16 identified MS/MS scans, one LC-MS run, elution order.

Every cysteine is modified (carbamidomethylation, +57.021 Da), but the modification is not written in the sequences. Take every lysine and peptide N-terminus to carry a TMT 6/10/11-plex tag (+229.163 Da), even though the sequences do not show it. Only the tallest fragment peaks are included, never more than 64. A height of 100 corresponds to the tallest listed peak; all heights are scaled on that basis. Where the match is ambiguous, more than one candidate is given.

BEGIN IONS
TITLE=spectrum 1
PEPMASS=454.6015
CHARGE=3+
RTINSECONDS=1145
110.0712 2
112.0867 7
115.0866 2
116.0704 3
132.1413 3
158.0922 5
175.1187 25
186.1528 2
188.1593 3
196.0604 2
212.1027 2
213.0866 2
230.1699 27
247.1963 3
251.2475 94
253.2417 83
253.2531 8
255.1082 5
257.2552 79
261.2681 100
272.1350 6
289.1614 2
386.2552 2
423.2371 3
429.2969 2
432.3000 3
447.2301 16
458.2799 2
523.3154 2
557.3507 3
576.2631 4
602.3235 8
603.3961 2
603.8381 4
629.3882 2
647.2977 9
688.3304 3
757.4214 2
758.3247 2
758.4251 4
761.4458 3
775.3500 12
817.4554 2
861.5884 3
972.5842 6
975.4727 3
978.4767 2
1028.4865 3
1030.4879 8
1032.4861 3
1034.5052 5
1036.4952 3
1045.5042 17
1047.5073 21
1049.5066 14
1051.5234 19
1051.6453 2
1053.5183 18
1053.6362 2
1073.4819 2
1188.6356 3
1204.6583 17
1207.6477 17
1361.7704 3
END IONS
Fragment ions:
ion	m/z
y1+ +R	175.1187
y2+ +N	289.1614
y4+ +GT	447.2301
b5+	972.5842
y1-NH3+	158.0922
y2-NH3+	272.1350
immonium R-NH3	112.0867
whole tag	230.1699
Top candidate: KQAEGTNR
Confidence: fairly high, 90%
Modified residues: only the fixed ones
Precursor mass error: -0.1 ppm

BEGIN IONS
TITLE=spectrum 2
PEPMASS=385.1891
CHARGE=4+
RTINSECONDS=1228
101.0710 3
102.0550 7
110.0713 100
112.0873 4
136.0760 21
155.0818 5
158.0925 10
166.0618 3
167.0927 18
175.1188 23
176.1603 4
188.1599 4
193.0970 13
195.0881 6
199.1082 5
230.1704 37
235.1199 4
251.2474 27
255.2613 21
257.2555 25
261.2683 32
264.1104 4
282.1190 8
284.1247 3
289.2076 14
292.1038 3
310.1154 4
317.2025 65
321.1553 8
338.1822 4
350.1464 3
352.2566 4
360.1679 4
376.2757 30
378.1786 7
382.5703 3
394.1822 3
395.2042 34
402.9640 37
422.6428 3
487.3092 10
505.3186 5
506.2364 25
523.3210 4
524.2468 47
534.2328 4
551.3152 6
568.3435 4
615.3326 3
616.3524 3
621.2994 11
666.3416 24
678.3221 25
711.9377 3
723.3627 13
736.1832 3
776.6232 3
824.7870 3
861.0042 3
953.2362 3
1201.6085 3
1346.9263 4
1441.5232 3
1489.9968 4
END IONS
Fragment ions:
ion	m/z
y1+ +R	175.1188
y2+ +Y	338.1822
y3+ +G	395.2042
y4+ +E	524.2468
y5+ +P	621.2994
y6+ +G	678.3221
b1+ +S	317.2025
b3+ +PH	551.3152
b4+ +D	666.3416
b5+ +G	723.3627
y1-NH3+	158.0925
y2-NH3+	321.1553
y3-NH3+	378.1786
y4-H2O+	506.2364
a1+	289.2076
a3+	523.3210
int(GP)	155.0818
int(GH-CO)	167.0927
int(GH)	195.0881
int(PH)	235.1199
int(GPE)	284.1247
int(HDG)	310.1154
int(PHD)	350.1464
immonium E	102.0550
immonium H	110.0713
immonium R-NH3	112.0873
immonium Y	136.0760
whole tag	230.1704
Top candidate: SPHDGHGPEGYR
Confidence: high, 99%
Modified residues: only the fixed ones
Precursor mass error: +0.0 ppm

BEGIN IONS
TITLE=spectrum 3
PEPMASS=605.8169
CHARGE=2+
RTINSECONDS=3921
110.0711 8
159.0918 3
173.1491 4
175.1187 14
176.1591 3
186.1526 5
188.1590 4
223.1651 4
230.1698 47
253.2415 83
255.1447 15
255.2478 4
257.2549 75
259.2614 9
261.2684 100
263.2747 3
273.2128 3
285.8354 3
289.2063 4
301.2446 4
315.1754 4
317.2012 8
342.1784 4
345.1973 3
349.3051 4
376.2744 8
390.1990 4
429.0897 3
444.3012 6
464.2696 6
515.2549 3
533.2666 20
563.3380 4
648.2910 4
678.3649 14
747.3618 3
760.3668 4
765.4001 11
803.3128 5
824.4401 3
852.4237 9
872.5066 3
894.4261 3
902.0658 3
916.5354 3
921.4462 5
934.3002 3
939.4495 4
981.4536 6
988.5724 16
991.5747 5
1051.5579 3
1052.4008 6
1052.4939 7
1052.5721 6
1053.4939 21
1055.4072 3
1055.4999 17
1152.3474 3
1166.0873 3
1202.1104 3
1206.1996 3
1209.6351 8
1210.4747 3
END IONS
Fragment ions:
ion	m/z
y1+ +R	175.1187
y5+	533.2666
y6+ +D	648.2910
y7+ +V	747.3618
y8+ +F	894.4261
b1+ +S	317.2012
b2+ +F	464.2696
b3+ +V	563.3380
b4+ +D	678.3649
b5+ +S	765.4001
b6+ +S	852.4237
y2-NH3+	255.1447
y3-NH3+	342.1784
y5-H2O+	515.2549
b7-H2O+	921.4462
a1+	289.2063
whole tag	230.1698
Top candidate: SFVDSSSPR
Confidence: high, 99%
Modified residues: only the fixed ones
Precursor mass error: -0.0 ppm

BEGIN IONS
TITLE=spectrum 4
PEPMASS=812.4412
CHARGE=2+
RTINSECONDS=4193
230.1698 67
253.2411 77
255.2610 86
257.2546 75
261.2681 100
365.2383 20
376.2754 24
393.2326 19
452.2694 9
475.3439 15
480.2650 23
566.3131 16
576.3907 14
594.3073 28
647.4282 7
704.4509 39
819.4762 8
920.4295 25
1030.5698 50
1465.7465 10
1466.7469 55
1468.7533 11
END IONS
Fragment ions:
ion	m/z
y1+ +K	376.2754
y2+ +V	475.3439
y3+ +T	576.3907
y4+ +A	647.4282
y5+ +G	704.4509
y6+ +D	819.4762
y8+ +PN	1030.5698
b1+ +Y	393.2326
b2+ +S	480.2650
b3+ +N	594.3073
b6+ +PND	920.4295
a1+	365.2383
a2+	452.2694
a3+	566.3131
whole tag	230.1698
Top candidate: YSNPNDGATVK
Confidence: high, 99%
Modified residues: only the fixed ones
Precursor mass error: +0.5 ppm

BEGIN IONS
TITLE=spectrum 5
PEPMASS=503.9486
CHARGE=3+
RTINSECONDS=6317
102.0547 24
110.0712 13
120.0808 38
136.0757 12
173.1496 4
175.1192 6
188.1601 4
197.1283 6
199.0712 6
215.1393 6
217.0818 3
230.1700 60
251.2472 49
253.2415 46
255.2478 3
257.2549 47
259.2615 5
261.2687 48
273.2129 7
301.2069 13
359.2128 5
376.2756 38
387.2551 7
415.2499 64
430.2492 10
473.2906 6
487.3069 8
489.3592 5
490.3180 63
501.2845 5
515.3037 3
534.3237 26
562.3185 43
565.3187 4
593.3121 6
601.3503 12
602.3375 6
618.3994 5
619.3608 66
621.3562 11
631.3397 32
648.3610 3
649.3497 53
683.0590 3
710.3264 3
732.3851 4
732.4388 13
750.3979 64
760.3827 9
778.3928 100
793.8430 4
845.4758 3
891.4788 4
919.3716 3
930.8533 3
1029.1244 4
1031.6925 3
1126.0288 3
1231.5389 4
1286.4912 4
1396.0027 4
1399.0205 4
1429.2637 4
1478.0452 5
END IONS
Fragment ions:
ion	m/z
y1+ +K	376.2756
y2+ +N	490.3180
y3+ +E	619.3608
y4+ +I	732.4388
b1+ +A	301.2069
b2+ +N	415.2499
b3+ +F	562.3185
b4+ +S	649.3497
b5+ +E	778.3928
b6+ +I	891.4788
y2-NH3+	473.2906
y3-H2O+	601.3503
y3-NH3+	602.3375
b4-H2O+	631.3397
b5-H2O+	760.3827
a1+	273.2129
a2+	387.2551
a3+	534.3237
a4+	621.3562
a5+	750.3979
int(SE-H2O)	199.0712
int(SE)	217.0818
immonium E	102.0547
immonium F	120.0808
whole tag	230.1700
Top candidate: ANFSEIENK
Confidence: high, 99%
Modified residues: only the fixed ones
Precursor mass error: -0.1 ppm

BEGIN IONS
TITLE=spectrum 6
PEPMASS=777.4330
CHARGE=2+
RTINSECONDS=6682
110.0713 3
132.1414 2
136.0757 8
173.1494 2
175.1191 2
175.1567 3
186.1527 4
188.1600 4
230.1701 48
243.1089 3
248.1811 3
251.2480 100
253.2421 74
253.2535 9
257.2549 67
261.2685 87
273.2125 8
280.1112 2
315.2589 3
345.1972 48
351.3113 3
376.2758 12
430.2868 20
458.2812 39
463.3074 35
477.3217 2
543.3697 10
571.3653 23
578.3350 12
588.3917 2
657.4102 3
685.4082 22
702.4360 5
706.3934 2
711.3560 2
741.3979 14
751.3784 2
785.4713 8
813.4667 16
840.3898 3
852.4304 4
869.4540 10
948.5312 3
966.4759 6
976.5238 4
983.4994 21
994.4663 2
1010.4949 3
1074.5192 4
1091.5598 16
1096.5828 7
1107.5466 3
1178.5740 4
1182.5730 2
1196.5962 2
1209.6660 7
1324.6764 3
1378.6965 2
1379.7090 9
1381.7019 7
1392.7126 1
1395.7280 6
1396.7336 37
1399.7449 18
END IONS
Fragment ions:
ion	m/z
y1+ +K	376.2758
y2+ +S	463.3074
y3+ +D	578.3350
y4+ +Y	741.3979
y5+ +Q	869.4540
y6+ +N	983.4994
y7+ +I	1096.5828
y8+ +L	1209.6660
b1+ +D	345.1972
b2+ +L	458.2812
b3+ +I	571.3653
b4+ +N	685.4082
b5+ +Q	813.4667
b6+ +Y	976.5238
b7+ +D	1091.5598
y5-NH3+	852.4304
y6-NH3+	966.4759
a2+	430.2868
a3+	543.3697
a4+	657.4102
a5+	785.4713
a6+	948.5312
immonium Y	136.0757
whole tag	230.1701
Top candidate: DLINQYDSK
Confidence: high, 99%
Modified residues: only the fixed ones
Precursor mass error: +0.8 ppm

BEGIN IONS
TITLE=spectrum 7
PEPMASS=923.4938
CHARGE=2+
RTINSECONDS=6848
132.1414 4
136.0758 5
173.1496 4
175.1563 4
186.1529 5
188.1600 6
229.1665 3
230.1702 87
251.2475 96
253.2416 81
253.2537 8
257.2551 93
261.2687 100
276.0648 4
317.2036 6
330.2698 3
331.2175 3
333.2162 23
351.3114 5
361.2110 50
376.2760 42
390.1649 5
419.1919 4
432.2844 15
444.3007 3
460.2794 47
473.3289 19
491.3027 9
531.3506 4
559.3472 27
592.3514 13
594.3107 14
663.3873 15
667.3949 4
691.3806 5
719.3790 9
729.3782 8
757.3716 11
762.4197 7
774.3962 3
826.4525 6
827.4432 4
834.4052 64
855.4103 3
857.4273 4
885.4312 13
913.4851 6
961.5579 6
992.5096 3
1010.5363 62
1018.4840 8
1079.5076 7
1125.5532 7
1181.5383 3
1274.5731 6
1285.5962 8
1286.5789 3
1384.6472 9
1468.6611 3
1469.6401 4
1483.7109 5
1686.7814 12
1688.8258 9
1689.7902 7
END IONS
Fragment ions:
ion	m/z
y1+ +K	376.2760
y2+ +P	473.3289
y6+	961.5579
b1+ +S	317.2036
b3+ +YN	594.3107
b4+ +Y	757.3716
b5+ +Q	885.4312
a4+	729.3782
immonium Y	136.0758
whole tag	230.1702
Top candidate: SYNYQPYEVPK
Confidence: fairly high, 90%
Modified residues: only the fixed ones
Precursor mass error: +0.9 ppm

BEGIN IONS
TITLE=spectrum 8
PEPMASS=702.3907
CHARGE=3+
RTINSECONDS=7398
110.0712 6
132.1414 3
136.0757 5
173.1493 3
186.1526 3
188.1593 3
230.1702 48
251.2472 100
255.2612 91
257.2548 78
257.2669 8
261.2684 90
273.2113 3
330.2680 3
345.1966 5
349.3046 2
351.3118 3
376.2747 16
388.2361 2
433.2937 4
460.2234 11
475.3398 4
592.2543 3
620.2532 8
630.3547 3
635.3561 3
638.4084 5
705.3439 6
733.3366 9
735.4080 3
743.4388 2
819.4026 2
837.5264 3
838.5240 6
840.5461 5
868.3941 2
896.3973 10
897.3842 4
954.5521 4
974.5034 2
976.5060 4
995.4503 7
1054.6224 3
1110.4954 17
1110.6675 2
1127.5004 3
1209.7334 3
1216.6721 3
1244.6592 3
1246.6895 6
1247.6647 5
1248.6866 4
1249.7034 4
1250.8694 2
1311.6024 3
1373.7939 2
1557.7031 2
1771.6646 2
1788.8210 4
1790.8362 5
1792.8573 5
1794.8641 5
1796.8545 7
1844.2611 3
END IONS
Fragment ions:
ion	m/z
y1+ +K	376.2747
y2+ +V	475.3398
y3+ +Y	638.4084
b1+ +D	345.1966
b2+ +D	460.2234
b3+ +C	620.2532
b4+ +L	733.3366
b5+ +Y	896.3973
b7+ +VD	1110.4954
a3+	592.2543
a4+	705.3439
immonium Y	136.0757
whole tag	230.1702
Top candidate: DDCLYVDKYVK
Confidence: fairly high, 90%
Modified residues: only the fixed ones
Precursor mass error: +0.9 ppm

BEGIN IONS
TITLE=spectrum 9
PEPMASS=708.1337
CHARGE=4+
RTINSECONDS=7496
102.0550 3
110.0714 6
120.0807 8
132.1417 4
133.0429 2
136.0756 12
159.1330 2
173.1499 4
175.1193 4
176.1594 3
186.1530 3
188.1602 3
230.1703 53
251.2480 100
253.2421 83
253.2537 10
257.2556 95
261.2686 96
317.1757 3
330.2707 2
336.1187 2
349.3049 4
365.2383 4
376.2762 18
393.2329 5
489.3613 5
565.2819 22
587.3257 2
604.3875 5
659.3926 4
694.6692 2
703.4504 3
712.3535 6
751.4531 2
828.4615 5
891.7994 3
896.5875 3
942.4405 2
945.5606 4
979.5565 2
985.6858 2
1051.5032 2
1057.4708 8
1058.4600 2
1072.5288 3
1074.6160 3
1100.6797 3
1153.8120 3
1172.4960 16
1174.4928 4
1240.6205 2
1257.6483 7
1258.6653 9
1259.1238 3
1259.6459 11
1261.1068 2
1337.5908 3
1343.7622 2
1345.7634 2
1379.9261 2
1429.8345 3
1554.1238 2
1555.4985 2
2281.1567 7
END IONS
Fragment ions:
ion	m/z
y1+ +K	376.2762
y5+	1100.6797
b1+ +Y	393.2329
b3+ +GD	565.2819
b4+ +F	712.3535
b6+ +TE	942.4405
b7+ +D	1057.4708
b8+ +D	1172.4960
a1+	365.2383
immonium E	102.0550
immonium F	120.0807
immonium Y	136.0756
whole tag	230.1703
Top candidate: YGDFTEDDAKEFGYKK
Confidence: high, 99%
Modified residues: only the fixed ones
Precursor mass error: +0.5 ppm

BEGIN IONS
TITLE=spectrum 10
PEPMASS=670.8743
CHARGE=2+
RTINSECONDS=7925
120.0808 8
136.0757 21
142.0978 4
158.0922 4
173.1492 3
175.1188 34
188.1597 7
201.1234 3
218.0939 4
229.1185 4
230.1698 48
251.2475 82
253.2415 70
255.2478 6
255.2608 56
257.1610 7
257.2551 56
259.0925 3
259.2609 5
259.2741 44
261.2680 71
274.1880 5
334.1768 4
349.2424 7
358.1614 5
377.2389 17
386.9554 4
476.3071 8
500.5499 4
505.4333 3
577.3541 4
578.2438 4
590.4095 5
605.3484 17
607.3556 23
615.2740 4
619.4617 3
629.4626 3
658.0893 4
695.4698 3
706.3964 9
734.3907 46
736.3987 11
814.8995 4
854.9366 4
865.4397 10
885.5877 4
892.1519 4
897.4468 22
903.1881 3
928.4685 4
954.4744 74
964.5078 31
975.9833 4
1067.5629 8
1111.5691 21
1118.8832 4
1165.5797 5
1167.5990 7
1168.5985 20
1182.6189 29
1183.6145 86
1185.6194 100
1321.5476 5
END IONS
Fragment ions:
ion	m/z
y1+ +R	175.1188
y2+ +V	274.1880
y5+ +YGL	607.3556
y6+ +E	736.3987
y7+ +E	865.4397
y8+ +V	964.5078
b1+ +F	377.2389
b2+ +V	476.3071
b3+ +E	605.3484
b4+ +E	734.3907
b5+ +Y	897.4468
b6+ +G	954.4744
b7+ +L	1067.5629
y1-NH3+	158.0922
y2-NH3+	257.1610
a1+	349.2424
a3+	577.3541
a4+	706.3964
int(YGL)	334.1768
int(VEE)	358.1614
immonium F	120.0808
immonium Y	136.0757
whole tag	230.1698
Top candidate: FVEEYGLVR
Confidence: high, 99%
Modified residues: only the fixed ones
Precursor mass error: +0.1 ppm

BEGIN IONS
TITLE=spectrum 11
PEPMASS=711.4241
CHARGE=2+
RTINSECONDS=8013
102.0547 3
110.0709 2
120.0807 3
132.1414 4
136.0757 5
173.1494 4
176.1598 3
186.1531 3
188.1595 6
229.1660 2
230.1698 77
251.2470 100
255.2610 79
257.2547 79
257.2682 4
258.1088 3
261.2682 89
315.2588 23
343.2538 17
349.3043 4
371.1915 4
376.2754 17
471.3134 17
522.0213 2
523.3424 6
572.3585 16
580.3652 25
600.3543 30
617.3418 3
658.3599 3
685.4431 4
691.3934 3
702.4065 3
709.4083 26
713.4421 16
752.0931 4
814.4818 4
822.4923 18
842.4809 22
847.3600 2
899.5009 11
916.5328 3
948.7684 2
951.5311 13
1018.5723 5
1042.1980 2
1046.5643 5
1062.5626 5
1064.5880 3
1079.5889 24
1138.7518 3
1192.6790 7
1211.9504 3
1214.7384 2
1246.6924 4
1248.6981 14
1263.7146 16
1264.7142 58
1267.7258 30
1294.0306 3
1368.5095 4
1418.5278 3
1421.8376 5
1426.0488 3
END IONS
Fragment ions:
ion	m/z
y1+ +K	376.2754
y2+ +F	523.3424
y3+ +G	580.3652
y4+ +E	709.4083
y5+ +I	822.4923
y6+ +E	951.5311
y7+ +Q	1079.5889
b1+ +I	343.2538
b2+ +Q	471.3134
b3+ +E	600.3543
b4+ +I	713.4421
b5+ +E	842.4809
b6+ +G	899.5009
b7+ +F	1046.5643
y4-H2O+	691.3934
y7-NH3+	1062.5626
a1+	315.2588
a3+	572.3585
a4+	685.4431
a5+	814.4818
a7+	1018.5723
precursor+	1421.8376
int(QEI)	371.1915
immonium E	102.0547
immonium F	120.0807
whole tag	230.1698
Top candidate: IQEIEGFK
Confidence: high, 99%
Modified residues: only the fixed ones
Precursor mass error: +0.3 ppm

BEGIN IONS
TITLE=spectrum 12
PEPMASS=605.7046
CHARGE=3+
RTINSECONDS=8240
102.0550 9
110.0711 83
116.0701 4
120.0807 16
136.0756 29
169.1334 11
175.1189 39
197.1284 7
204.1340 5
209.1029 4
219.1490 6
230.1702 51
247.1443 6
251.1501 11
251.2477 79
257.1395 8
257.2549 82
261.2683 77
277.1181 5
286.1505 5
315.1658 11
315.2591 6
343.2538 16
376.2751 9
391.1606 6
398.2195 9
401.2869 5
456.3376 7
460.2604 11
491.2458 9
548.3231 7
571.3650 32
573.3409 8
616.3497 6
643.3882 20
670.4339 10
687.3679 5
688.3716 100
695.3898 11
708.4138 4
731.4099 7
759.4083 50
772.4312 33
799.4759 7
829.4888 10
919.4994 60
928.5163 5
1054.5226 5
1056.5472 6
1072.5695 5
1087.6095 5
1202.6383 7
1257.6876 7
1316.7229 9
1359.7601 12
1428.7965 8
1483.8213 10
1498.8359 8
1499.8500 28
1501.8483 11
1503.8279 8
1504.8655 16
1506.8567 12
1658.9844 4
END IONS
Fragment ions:
ion	m/z
y1+ +R	175.1189
y3+ +IL	401.2869
y7++	573.3409
y9+ +DV	1359.7601
b1+ +L	343.2538
b2+ +I	456.3376
b3+ +D	571.3650
b4+ +V	670.4339
b5+ +E	799.4759
b6+ +E	928.5163
b7++ +K	643.3882
a1+	315.2591
immonium E	102.0550
whole tag	230.1702
Top candidate: LIDVEEKEILR
Confidence: fairly high, 90%
Modified residues: only the fixed ones
Precursor mass error: +0.0 ppm

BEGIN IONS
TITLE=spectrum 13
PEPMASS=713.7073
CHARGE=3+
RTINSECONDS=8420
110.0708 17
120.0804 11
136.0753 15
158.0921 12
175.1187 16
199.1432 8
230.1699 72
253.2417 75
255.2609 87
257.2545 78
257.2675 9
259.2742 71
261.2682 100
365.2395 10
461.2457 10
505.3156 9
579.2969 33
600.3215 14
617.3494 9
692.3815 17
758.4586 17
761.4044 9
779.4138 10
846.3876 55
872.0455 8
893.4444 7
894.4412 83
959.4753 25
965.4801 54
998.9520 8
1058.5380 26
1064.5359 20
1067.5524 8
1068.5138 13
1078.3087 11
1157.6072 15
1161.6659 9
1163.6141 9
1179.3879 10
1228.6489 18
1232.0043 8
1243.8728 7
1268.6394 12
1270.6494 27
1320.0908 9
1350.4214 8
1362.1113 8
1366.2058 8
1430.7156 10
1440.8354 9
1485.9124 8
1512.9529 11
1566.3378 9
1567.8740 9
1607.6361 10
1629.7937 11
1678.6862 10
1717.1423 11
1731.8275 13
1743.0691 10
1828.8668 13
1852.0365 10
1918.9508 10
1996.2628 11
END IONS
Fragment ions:
ion	m/z
y1+ +R	175.1187
y4+ +QTG	461.2457
y5+ +R	617.3494
b3+ +YGE	579.2969
b4+ +L	692.3815
b5+ +S	779.4138
b6+ +D	894.4412
b7+ +A	965.4801
b8+ +V	1064.5359
b9+ +V	1163.6141
y1-NH3+	158.0921
y5-NH3+	600.3215
y7-NH3+	846.3876
y8-NH3+	959.4753
y9-NH3+	1058.5380
y10-NH3+	1157.6072
y11-NH3+	1228.6489
y13-NH3+	1430.7156
b5-H2O+	761.4044
a1+	365.2395
immonium Y	136.0753
whole tag	230.1699
Top candidate: YGELSDAVVIMDRQTGR
Confidence: high, 99%
Modified residues: only the fixed ones
Precursor mass error: +0.4 ppm

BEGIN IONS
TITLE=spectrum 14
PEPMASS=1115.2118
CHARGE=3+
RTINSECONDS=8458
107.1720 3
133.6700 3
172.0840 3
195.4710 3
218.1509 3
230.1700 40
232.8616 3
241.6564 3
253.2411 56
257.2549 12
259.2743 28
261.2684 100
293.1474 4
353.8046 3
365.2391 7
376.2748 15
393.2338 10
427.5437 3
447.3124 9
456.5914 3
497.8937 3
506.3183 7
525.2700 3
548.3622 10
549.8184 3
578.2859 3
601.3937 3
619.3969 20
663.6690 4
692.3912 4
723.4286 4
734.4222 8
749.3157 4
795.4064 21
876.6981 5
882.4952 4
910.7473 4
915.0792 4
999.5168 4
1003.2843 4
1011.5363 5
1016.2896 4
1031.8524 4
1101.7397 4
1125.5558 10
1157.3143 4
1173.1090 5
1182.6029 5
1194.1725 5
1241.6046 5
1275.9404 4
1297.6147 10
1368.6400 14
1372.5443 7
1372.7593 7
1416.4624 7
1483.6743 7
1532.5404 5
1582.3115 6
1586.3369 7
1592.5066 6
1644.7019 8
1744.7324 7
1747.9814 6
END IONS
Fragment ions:
ion	m/z
y1+ +K	376.2748
y2+ +A	447.3124
y3+ +T	548.3622
y4+ +A	619.3969
y5+ +D	734.4222
y8+ +DEF	1125.5558
y10+ +GD	1297.6147
y11+ +A	1368.6400
y12+ +D	1483.6743
y14+ +TC	1744.7324
b1+ +Y	393.2338
b2+ +L	506.3183
b5+ +SSD	795.4064
b8+ +KYG	1372.7593
y4-H2O+	601.3937
a1+	365.2391
int(KYGN)	692.3912
whole tag	230.1700
Top candidate: YLSSDKYGNITCDAGDDEFDATAK
Confidence: high, 99%
Modified residues: only the fixed ones
Precursor mass error: -1.0 ppm

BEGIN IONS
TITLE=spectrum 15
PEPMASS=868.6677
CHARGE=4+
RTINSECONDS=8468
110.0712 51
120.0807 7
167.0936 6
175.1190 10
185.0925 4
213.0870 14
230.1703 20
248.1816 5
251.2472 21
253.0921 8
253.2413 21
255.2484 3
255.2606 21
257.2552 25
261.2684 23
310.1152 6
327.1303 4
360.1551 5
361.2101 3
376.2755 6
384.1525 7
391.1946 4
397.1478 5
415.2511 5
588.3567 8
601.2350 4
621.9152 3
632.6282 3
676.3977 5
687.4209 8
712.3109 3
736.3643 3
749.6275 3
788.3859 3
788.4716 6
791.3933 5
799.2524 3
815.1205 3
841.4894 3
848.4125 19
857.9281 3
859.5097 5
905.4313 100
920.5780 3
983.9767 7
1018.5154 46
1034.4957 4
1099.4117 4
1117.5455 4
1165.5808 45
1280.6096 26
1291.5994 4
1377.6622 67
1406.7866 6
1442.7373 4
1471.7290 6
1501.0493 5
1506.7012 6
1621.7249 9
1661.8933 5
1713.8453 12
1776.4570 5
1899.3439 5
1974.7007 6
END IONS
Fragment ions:
ion	m/z
y1+ +R	175.1190
y3+ +SE	391.1946
y7+	791.3933
y8+ +G	848.4125
y9+ +G	905.4313
y10+ +I	1018.5154
y11+ +F	1165.5808
y12+ +D	1280.6096
y13+ +P	1377.6622
y14+ +E	1506.7012
y15+ +D	1621.7249
b2+ +GQ	415.2511
b14+	1713.8453
int(PD-CO)	185.0925
int(PD)	213.0870
int(HD)	253.0921
int(GHD)	310.1152
int(PDF)	360.1551
int(SGHD)	397.1478
immonium H	110.0712
immonium F	120.0807
whole tag	230.1703
Top candidate: GQMWRPEGIGEVSGHDEPDFIGGGTEISER
Confidence: fairly high, 90%
Modified residues: only the fixed ones
Precursor mass error: +1.5 ppm

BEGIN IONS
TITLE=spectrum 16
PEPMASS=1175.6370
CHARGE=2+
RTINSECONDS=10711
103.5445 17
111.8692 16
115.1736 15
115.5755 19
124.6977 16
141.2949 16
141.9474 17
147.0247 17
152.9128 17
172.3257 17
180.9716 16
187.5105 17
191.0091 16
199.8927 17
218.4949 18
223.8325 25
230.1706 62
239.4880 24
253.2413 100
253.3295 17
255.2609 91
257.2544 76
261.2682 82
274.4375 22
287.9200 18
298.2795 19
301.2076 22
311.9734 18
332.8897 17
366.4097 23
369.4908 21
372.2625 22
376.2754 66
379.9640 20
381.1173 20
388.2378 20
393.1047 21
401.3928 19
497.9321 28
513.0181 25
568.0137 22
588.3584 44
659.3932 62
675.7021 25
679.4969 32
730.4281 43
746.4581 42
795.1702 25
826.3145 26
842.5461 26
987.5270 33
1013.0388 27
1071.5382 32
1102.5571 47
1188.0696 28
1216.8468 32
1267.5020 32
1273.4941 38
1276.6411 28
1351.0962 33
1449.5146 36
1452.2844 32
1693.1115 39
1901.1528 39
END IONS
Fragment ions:
ion	m/z
y1+ +K	376.2754
y5+	746.4581
b1+ +A	301.2076
b2+ +S	388.2378
b4+ +LS	588.3584
b5+ +A	659.3932
b6+ +A	730.4281
b8+ +QE	987.5270
b9+ +D	1102.5571
whole tag	230.1706
Top candidate: ASLSAAQEDFNQLAALDK
Confidence: high, 99%
Modified residues: only the fixed ones
Precursor mass error: +0.5 ppm

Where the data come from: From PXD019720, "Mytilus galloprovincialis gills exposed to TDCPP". Species sampled: Mytilus galloprovincialis. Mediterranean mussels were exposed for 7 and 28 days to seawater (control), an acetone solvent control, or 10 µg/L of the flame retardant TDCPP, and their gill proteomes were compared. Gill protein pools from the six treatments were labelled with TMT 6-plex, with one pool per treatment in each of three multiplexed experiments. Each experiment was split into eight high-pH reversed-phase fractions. The sample: run type: fraction series; material: gills; mixed conditions: control, solvent control (acetone) and TDCPP 10 µg/L at 7 and 28 days; extract: high pH reversed-phase peptide fraction; fraction: fraction 4. Cleaved with trypsin. The peptides were measured on LTQ Orbitrap Elite.